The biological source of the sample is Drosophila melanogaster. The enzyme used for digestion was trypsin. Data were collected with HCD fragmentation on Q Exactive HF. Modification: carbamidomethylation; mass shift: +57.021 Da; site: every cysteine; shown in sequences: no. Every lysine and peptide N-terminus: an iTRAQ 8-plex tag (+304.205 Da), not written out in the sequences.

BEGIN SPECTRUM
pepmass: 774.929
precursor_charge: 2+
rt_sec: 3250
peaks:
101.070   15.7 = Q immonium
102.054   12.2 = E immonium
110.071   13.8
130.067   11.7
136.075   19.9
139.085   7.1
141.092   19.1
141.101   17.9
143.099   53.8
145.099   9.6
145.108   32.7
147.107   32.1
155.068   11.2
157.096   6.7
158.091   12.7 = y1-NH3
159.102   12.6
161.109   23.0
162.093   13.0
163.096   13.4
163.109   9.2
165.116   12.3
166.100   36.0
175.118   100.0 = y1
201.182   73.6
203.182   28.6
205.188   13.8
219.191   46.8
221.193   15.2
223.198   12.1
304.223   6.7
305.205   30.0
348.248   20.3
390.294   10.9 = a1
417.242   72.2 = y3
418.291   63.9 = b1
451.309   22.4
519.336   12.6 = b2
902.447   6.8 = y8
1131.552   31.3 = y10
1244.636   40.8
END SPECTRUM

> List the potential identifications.
LTQEAVADLER - firm

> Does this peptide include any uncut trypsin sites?
There are none.